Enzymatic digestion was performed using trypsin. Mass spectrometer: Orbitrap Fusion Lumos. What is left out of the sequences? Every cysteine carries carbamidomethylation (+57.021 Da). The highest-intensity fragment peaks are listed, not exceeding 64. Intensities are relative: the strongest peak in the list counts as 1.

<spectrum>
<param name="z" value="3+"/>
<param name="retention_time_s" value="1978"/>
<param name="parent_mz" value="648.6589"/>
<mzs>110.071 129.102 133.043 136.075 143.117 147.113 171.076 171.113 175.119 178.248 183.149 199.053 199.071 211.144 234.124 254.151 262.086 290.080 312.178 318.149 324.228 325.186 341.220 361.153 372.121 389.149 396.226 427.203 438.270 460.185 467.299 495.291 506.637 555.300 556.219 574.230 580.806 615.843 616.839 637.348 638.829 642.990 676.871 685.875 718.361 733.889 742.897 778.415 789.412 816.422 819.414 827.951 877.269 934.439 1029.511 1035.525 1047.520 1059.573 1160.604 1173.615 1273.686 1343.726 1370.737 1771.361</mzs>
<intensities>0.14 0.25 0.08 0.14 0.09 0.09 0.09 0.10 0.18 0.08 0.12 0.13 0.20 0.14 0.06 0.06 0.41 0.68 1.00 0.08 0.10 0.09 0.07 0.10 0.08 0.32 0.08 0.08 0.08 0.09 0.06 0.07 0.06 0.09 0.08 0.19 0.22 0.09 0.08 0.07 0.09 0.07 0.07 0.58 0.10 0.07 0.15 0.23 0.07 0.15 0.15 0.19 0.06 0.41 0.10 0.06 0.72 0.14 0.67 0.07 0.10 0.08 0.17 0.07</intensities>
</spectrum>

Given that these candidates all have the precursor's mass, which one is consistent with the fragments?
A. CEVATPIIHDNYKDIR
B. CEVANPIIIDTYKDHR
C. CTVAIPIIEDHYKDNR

B. Series b and y, matched ions: 8 for A, 21 for B and 3 for C.

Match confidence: 99%
Peaks accounted for: 110.07 [imm H], 133.04 [a1], 136.08 [imm Y], 143.12 [internal VA-CO], 171.11 [internal VA], 175.12 [y1], 183.15 [internal PI-CO], 211.14 [internal PI], 262.09 [a2], 290.08 [b2], 312.18 [y2], 324.23 [internal PII], 325.19 [internal NPI], 361.15 [a3], 389.15 [b3], 396.23 [internal ANPI], 427.20 [y3], 438.27 [internal NPII], 460.19 [b4], 555.30 [y4], 556.22 [b5-H2O], 574.23 [b5], 580.81 [y9++], 637.35 [y10++], 642.99 [precursor-NH3+++], 676.87 [y11-H2O++], 685.88 [y11++], 718.36 [y5], 733.89 [y12-H2O++], 742.90 [y12++], 778.42 [y13++], 819.41 [y6], 827.95 [y14++], 934.44 [y7], 1029.51 [y8-H2O], 1047.52 [y8], 1160.60 [y9], 1273.69 [y10], 1370.74 [y11]